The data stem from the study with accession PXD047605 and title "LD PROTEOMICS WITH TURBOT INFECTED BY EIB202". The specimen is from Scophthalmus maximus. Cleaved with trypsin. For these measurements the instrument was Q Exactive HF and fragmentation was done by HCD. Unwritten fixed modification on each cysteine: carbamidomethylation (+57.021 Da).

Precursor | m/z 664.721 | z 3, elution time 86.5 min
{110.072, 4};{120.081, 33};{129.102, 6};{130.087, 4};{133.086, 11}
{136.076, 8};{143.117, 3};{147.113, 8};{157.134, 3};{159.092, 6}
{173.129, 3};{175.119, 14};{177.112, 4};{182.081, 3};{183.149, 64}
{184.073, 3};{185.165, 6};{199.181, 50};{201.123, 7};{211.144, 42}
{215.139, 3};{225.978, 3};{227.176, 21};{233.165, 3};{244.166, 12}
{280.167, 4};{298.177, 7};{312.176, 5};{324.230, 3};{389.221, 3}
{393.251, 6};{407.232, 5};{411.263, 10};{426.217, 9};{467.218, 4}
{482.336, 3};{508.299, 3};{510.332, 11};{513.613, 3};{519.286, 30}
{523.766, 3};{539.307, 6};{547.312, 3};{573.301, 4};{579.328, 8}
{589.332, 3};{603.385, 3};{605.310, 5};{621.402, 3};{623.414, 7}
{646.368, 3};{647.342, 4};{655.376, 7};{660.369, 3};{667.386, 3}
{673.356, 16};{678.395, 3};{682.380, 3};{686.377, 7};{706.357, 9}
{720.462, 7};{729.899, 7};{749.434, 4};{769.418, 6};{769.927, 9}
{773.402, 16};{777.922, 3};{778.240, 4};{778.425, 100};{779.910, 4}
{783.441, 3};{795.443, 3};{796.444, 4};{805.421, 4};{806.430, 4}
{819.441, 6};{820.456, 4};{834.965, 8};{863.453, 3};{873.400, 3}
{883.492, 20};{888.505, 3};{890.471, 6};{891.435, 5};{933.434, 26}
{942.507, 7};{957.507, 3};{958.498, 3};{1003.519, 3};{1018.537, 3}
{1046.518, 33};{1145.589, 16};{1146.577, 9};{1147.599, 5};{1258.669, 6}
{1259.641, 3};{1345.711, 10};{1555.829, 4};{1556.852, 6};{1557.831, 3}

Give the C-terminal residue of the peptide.
R = arginine.

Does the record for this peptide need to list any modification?
None to report.

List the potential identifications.
LLPLPLSLVLCSFLNHR
P(correct): 0.99

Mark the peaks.
- y(1), 175.12
- y(2), 312.18
- y(3), 426.22
- y(4), 539.31
- y(5), 686.38
- y(6), 773.40
- y(7), 933.43
- y(7)++, 467.22
- y(8), 1046.52
- y(8)++, 523.77
- y(9), 1145.59
- y(9)++, 573.30
- y(10), 1258.67
- y(11), 1345.71
- y(11)++, 673.36
- y(12)++, 729.90
- y(13), 1555.83
- y(13)++, 778.43
- y(14)++, 834.97
- y(15)++, 883.49
- y(15)+++, 589.33
- b(2), 227.18
- b(3), 324.23
- y(13)-H2O++, 769.42
- a(2), 199.18
- internal-LS-CO, 173.13
- internal-LP-CO, 183.15
- internal-LS, 201.12
- internal-LP, 211.14
- internal-PLS-H2O, 280.17
- internal-PLS, 298.18
- internal-LPLS, 411.26
- internal-PLSLV, 510.33
- internal-PLSLVL, 623.41
- immonium H, 110.07
- immonium F, 120.08